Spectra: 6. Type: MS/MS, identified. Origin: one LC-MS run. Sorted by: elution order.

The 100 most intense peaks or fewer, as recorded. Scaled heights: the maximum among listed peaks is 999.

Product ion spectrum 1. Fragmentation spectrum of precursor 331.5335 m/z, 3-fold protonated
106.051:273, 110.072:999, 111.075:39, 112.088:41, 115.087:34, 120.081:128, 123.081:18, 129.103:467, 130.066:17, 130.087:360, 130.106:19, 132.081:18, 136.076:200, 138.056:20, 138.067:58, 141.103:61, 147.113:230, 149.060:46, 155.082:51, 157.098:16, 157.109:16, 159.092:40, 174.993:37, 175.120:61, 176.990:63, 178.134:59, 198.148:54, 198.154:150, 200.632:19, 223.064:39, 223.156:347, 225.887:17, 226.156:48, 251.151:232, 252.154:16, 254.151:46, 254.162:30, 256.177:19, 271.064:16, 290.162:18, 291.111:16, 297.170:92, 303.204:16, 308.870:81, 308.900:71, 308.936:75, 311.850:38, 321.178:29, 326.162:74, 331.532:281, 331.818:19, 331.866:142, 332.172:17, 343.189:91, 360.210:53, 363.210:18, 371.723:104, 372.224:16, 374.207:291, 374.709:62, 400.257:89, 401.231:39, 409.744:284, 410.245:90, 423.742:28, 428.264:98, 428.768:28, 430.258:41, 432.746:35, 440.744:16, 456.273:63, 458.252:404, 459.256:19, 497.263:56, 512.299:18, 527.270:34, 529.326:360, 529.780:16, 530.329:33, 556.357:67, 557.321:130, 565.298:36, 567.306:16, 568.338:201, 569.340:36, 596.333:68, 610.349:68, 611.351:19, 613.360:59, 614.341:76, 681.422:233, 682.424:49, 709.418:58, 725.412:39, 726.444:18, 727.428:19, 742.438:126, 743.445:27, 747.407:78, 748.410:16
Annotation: y1 +K 147.113, y3 +GV 303.204, y4 +P 400.257, y4++ 200.632, y5 +R 556.357, y6 +W 742.438, y6++ 371.723, y7++ +L 428.264, b2 +HL 251.151, b4++ +WR 297.170, b6 +PG 747.407, b6++ 374.207, b7++ +V 423.742, y1-H2O 129.103, y1-NH3 130.087, y6-NH3 725.412, y6-NH3++ 363.210, a2 223.156, precursor+++ 331.532, internal-PGV 254.151, internal-LWR 456.273, internal-WRPG 497.263, immonium H 110.072, immonium R-NH3 112.088, immonium W 159.092, immonium H M+1 111.075, y1-H2O M+1 130.106, b2 M+1 252.154, precursor+++ M+1 331.866, y6++ M+1 372.224, b6++ M+1 374.709, y7++ M+1 428.768, y6 M+1 743.445, b6 M+1 748.410
Sequence: HLWRPGVK
Probability: 99%
Monoisotopic mass: 991.5716 Da | Precursor mass error: +7.1 ppm | Residues whose order the peaks leave open: none

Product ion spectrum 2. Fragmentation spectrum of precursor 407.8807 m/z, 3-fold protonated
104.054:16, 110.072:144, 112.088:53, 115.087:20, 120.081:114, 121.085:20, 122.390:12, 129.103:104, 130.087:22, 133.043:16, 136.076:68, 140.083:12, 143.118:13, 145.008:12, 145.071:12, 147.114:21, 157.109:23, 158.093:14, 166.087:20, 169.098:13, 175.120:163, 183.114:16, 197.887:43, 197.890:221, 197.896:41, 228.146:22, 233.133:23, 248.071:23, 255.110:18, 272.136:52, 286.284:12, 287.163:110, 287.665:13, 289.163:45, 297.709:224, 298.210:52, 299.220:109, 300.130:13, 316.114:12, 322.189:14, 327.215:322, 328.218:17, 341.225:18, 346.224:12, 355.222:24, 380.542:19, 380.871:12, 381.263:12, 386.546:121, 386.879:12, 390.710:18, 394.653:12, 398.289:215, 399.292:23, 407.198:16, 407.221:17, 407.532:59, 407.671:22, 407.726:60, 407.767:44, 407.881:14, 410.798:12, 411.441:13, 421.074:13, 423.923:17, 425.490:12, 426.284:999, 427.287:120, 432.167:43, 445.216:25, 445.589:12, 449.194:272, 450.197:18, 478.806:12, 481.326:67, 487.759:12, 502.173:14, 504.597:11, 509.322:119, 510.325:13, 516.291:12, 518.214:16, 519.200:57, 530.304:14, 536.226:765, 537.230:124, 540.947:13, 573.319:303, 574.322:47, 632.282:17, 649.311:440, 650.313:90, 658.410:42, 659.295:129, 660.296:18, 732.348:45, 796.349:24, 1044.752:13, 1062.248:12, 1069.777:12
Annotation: y1 +R 175.120, y2 +N 289.163, y3 +C(+57.02) 449.194, y4 +S 536.226, y5 +I 649.311, y6 +M(+15.99) 796.349, b2 +RA 228.146, b3 +V 327.215, b4 +V 426.284, b5 +M(+15.99) 573.319, b5++ 287.163, y1-H2O 157.109, y1-NH3 158.093, y2-NH3 272.136, y3-NH3 432.167, y4-H2O 518.214, y4-NH3 519.200, y5-NH3 632.282, y6-CH4SO 732.348, b5-CH4SO 509.322, a3 299.220, a4 398.289, precursor-CH4SO+++ 386.546, precursor+++ 407.881, internal-SC(+57.02) 248.071, immonium M 104.054, immonium R-NH3 112.088, immonium C(cam) 133.043, b5++ M+1 287.665, b3 M+1 328.218, precursor-CH4SO+++ M+1 386.879, a4 M+1 399.292, b4 M+1 427.287, y3 M+1 450.197, b5-CH4SO M+1 510.325, y4 M+1 537.230, b5 M+1 574.322, y5 M+1 650.313
Sequence: RAVVM(+15.99)ISC(+57.02)NR
Probability: 99%
Monoisotopic mass: 1220.6118 Da | Precursor mass error: +6.9 ppm | Protein: Cation-dependent mannose-6-phosphate receptor (M6PR, P20645) | Residues whose order the peaks leave open: R1-A2

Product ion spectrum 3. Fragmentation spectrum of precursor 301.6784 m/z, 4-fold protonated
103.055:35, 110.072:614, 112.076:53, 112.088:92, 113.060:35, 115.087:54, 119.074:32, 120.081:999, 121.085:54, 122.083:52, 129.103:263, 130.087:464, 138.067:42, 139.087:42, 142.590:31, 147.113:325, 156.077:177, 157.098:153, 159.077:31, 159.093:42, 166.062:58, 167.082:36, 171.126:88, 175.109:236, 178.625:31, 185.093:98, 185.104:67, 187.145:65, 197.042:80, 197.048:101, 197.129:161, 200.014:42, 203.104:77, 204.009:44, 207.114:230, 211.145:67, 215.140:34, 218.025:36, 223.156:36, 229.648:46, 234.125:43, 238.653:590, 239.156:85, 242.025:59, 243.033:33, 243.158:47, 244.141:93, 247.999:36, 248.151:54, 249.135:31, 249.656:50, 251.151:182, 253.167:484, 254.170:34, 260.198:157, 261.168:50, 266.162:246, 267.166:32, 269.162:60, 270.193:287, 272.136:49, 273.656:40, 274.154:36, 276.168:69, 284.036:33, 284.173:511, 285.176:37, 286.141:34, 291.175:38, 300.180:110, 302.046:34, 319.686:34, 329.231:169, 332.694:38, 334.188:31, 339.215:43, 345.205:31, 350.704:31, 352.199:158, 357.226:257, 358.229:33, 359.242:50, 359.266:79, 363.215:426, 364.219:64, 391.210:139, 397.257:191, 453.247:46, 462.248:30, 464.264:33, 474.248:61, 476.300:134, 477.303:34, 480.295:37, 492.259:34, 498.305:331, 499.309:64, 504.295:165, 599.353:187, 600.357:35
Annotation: y1 +K 147.113, y2 +H 284.173, y2++ 142.590, y3 +I 397.257, y4 +T 498.305, y4++ 249.656, y5 +T 599.353, y6++ +T 350.704, b2 +LR 270.193, b3 +S 357.226, b4 +F 504.295, y1-H2O 129.103, y1-NH3 130.087, y2-H2O 266.162, y4-H2O 480.295, y5-H2O++ 291.175, b2-NH3 253.167, b3-H2O 339.215, a3 329.231, a4 476.300, internal-TT-CO 175.109, internal-TT-H2O 185.093, internal-TI-CO 187.145, internal-TI-H2O 197.129, internal-TT 203.104, internal-TI 215.140, internal-IH-CO 223.156, internal-RS 244.141, internal-IH 251.151, internal-TIH-H2O 334.188, internal-TIH 352.199, internal-RSF 391.210, internal-TTIH 453.247, internal-RSFT 492.259, immonium H 110.072, immonium R-NH3 112.088, immonium F 120.081, immonium F M+1 121.085, b2-NH3 M+1 254.170, y2-H2O M+1 267.166, y2 M+1 285.176, b3 M+1 358.229, a4 M+1 477.303, y4 M+1 499.309, y5 M+1 600.357
Sequence: LRSFTTTIHK
Probability: 99%
Monoisotopic mass: 1202.6772 Da | Precursor mass error: +6.1 ppm | Protein: Mitotic spindle assembly checkpoint protein MAD2A (MAD2L1, Q13257) | Residues whose order the peaks leave open: L1-R2

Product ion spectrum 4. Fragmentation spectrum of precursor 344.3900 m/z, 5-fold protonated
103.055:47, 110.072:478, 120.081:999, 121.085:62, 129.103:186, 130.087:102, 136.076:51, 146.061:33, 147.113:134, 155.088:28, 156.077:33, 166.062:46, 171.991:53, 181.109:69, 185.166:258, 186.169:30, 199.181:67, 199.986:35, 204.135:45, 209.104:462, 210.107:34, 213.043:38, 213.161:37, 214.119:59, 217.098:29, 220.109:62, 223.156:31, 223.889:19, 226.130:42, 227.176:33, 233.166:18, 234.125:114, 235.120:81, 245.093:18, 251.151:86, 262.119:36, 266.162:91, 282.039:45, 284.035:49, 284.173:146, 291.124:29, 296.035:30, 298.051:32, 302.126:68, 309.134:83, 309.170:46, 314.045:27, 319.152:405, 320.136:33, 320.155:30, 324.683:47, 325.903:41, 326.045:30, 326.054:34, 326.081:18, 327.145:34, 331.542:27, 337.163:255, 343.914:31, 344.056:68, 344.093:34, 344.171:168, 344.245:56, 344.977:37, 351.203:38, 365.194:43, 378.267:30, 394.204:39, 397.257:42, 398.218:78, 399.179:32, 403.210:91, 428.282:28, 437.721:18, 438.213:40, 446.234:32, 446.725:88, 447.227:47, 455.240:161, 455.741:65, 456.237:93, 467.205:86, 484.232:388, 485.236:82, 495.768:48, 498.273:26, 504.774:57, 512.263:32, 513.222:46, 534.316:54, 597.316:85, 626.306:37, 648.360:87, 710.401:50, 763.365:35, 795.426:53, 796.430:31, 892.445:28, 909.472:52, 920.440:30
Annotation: y1 +K 147.113, y2 +H 284.173, y3 +I 397.257, y4 +H 534.316, y5 +N 648.360, y5++ 324.683, y6 +F 795.426, y6++ 398.218, y7 +N 909.472, y7++ 455.240, y8++ +V 504.774, b2 +HA 209.104, b3 +Q 337.163, b4 +F 484.232, b5 +L 597.316, b6 +L 710.401, y1-H2O 129.103, y1-NH3 130.087, y2-H2O 266.162, y7-NH3 892.445, y7-NH3++ 446.725, b3-H2O 319.152, b3-NH3 320.136, b4-NH3 467.205, a2 181.109, a3 309.170, a4 456.237, internal-LV-CO 185.166, internal-LL-CO 199.181, internal-LV 213.161, internal-VN 214.119, internal-HI-CO 223.156, internal-LL 227.176, internal-NF-CO 234.125, internal-HI 251.151, internal-NF 262.119, internal-NHI 365.194, internal-FNH 399.179, internal-FNHI 512.263, internal-NFNH 513.222, immonium H 110.072, immonium F 120.081, immonium F M+1 121.085, internal-LV-CO M+1 186.169, b2 M+1 210.107, b3-H2O M+1 320.155, y7-NH3++ M+1 447.227, y7++ M+1 455.741, b4 M+1 485.236, y6 M+1 796.430
Sequence: HAQFLLVNFNHIHK
Probability: 90%
Monoisotopic mass: 1716.9212 Da | Precursor mass error: -4.4 ppm | Protein: Phosphatidylinositol 4-kinase alpha (PI4KA, P42356) | Residues whose order the peaks leave open: H1-A2

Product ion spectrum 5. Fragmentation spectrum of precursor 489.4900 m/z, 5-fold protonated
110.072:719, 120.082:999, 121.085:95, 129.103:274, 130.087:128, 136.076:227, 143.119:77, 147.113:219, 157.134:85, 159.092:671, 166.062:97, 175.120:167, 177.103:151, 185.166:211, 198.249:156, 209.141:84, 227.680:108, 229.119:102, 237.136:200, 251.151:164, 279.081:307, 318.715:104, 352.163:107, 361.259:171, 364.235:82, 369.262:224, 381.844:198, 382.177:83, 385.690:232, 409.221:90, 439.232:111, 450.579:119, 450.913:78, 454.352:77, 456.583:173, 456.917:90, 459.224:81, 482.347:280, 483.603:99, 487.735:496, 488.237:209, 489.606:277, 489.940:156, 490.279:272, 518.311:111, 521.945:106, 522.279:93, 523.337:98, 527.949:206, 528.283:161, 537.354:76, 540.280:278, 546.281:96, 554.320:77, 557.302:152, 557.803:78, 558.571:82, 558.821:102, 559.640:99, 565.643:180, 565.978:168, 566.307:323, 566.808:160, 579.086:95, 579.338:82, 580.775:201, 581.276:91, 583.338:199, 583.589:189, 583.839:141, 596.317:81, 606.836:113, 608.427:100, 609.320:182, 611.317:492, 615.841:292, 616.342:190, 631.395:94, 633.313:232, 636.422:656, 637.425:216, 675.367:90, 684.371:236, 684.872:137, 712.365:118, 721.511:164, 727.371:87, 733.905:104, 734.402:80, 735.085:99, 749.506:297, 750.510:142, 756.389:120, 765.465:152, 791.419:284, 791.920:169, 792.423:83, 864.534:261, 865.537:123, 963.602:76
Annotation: y1 +K 147.113, y6 596.317, y10++ 566.307, y11++ +V 615.841, y12++ +H 684.371, y12+++ 456.583, y13++ +V 733.905, y14++ +D 791.419, y14+++ 527.949, y15+++ +I 565.643, b3 +LVR 369.262, b4 +L 482.347, b6 +PG 636.422, b6++ 318.715, b7 +L 749.506, y1-H2O 129.103, y1-NH3 130.087, y10-H2O++ 557.302, y11-H2O++ 606.836, y12-H2O++ 675.367, a2 185.166, a4 454.352, a6 608.427, a7 721.511, internal-DVH 352.163, immonium H 110.072, y12+++ M+1 456.917, y14+++ M+1 528.283, y10-H2O++ M+1 557.803, y15+++ M+1 565.978, y10++ M+1 566.808, y11++ M+1 616.342, b6 M+1 637.425, y12++ M+1 684.872, y13++ M+1 734.402, b7 M+1 750.510, y14++ M+1 791.920, y14++ M+2 792.423
Sequence: LVRLPGLIDVHVHLREPGGTHK
Probability: 99%
Monoisotopic mass: 2442.3972 Da | Precursor mass error: +6.7 ppm | Protein: Multifunctional protein CAD (CAD, P27708) | Residues whose order the peaks leave open: L1-R3, P5-G6, H13-E16, P17-H21

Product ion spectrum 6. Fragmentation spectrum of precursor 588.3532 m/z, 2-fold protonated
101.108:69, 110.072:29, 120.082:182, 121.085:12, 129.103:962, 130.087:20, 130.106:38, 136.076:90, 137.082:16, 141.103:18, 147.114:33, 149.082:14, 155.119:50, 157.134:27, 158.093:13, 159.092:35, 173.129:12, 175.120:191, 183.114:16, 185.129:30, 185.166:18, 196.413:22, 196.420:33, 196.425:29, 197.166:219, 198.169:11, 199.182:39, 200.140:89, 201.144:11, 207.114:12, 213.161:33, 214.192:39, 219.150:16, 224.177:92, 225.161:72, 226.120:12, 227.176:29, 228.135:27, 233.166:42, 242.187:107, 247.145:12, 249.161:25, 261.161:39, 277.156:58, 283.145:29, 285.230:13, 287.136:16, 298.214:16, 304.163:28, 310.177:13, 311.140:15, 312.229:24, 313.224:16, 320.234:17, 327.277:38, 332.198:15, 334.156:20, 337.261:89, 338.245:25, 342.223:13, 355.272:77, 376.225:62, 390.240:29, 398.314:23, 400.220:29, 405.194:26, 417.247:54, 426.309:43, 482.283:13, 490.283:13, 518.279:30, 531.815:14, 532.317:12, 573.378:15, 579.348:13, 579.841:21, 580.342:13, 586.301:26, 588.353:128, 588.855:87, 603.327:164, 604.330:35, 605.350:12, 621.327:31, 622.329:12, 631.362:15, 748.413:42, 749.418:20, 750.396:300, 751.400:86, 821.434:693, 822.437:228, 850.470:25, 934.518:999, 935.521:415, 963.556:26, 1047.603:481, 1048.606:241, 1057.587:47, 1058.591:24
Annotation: y1 +R 175.120, y2 +E 304.163, y3 +L 417.247, y4 +W 603.327, y5 +F 750.396, y6 +A 821.434, y7 +I 934.518, y8 +L 1047.603, b2 +KL 242.187, b3 +I 355.272, b4 +A 426.309, b5 +F 573.378, y1-NH3 158.093, y2-NH3 287.136, y3-NH3 400.220, y4-NH3 586.301, b2-H2O 224.177, b2-NH3 225.161, b3-H2O 337.261, b3-NH3 338.245, a1 101.108, a2 214.192, a3 327.277, a4 398.314, precursor-H2O++ 579.348, precursor-NH3++ 579.841, precursor++ 588.353, internal-IA-CO 157.134, internal-IA 185.129, internal-LI-CO 199.182, internal-LI 227.176, internal-LIA 298.214, internal-IAF 332.198, internal-FW 334.156, internal-AFW 405.194, internal-IAFW 518.279, immonium F 120.082, immonium W 159.092, immonium F M+1 121.085, precursor-NH3++ M+1 580.342, precursor++ M+1 588.855, y4 M+1 604.330, y5 M+1 751.400, y6 M+1 822.437, y7 M+1 935.521, y8 M+1 1048.606
Sequence: KLIAFWLER
Probability: 99%
Monoisotopic mass: 1174.6863 Da | Precursor mass error: +4.7 ppm | Protein: Motile sperm domain-containing protein 2 (MOSPD2, Q8NHP6) | Residues whose order the peaks leave open: none

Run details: Sample origin: Homo sapiens. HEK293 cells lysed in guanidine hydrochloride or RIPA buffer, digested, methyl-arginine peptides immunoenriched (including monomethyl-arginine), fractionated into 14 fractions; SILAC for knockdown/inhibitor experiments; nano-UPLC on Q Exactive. Conditions of this sample: strain: HEK293; material: cells; fraction: 13. Protease for the digest: trypsin. The fragmentation method was HCD.